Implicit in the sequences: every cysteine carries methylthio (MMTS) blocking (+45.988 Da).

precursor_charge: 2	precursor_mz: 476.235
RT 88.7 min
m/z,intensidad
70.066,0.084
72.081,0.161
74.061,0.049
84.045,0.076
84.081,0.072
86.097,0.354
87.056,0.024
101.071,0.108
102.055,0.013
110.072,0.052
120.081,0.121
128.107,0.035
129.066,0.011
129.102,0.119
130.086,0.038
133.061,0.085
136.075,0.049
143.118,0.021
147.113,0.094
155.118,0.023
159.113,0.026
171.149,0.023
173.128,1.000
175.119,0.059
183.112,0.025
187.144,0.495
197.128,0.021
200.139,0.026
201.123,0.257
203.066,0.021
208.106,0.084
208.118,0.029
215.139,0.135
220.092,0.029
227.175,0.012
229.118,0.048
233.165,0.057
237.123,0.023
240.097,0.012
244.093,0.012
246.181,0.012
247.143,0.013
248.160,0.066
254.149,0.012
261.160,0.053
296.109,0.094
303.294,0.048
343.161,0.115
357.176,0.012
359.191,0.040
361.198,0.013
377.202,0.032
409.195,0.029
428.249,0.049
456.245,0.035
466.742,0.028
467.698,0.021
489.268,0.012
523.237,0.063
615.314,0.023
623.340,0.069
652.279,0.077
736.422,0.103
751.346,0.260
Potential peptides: {"TVVENICK": "very high"}
Elemental formula: C39H70N10O13S2
Matched intensity: 58%
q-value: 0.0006
Measured neutral mass: 950.455 Da
Order not shown by the fragments: T1-V2
Interpreted peaks:
m/z 147.113: y1
m/z 296.109: y2
m/z 409.195: y3
m/z 523.237: y4
m/z 652.279: y5
m/z 751.346: y6
m/z 201.123: b2
m/z 129.102: y1-H2O
m/z 130.086: y1-NH3
m/z 183.112: b2-H2O
m/z 74.061: a1
m/z 173.128: a2
m/z 229.118: internal VE
m/z 244.093: internal EN
m/z 343.161: internal VEN
m/z 357.176: internal ENI
m/z 456.245: internal VENI
m/z 72.081: Imm-V
m/z 84.045: Imm-E-H2O
m/z 84.081: Imm-K-NH3
m/z 86.097: Imm-L/I
m/z 87.056: Imm-N
m/z 102.055: Imm-E

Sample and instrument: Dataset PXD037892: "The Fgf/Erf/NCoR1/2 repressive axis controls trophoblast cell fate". The sample is from Mus musculus. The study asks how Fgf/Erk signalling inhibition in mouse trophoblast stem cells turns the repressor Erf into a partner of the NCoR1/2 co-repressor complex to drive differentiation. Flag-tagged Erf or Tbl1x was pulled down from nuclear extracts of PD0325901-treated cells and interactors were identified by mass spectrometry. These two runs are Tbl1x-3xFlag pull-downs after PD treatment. Sample details: strain: TSGFP trophoblast stem cell line; material: trophoblast stem cells; genotype: Tbl1x-3xFlag overexpression; treatment: PD0325901; dose: 3 µM; extract: anti-FLAG co-immunoprecipitation of nuclear extract, on-bead digest; method: Q Exactive HF. Protease used: trypsin. Fragmentation technique: HCD.